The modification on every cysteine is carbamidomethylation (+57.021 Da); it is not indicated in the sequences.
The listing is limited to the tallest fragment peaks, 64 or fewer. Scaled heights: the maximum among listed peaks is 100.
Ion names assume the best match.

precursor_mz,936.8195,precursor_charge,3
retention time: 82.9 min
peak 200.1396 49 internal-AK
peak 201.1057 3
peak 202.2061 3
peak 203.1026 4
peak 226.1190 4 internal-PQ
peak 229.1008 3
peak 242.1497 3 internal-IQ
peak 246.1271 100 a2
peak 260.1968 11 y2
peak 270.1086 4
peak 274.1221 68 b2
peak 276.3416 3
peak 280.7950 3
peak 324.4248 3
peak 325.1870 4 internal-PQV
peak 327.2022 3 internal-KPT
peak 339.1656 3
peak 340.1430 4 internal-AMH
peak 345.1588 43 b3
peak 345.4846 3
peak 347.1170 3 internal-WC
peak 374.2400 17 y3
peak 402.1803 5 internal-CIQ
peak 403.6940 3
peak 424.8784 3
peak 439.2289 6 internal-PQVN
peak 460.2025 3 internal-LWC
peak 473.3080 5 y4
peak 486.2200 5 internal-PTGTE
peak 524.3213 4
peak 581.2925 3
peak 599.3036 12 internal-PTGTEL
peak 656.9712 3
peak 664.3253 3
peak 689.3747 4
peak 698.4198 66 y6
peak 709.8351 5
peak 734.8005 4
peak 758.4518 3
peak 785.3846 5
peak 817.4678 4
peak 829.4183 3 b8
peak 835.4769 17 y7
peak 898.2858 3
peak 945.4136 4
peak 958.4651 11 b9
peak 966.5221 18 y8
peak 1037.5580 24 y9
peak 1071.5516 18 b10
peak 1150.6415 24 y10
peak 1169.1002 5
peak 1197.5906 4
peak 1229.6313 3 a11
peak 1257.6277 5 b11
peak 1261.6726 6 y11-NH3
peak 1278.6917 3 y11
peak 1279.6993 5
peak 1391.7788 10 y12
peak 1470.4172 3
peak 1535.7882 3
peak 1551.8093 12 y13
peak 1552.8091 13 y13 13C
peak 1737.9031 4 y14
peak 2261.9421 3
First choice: CIAKPTGTELWCIQLAMHPQVNLK
Match probability: 99%
Close rivals: -
Monoisotopic mass: 2807.4285 Da | Precursor mass error: +2.9 ppm | Intensity explained: 85% | Backbone bonds with an ion: 16 of 23 | Observed mass: 2807.437 Da

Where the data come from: Proteolysis: trypsin. The mass spectrometer was Q Exactive.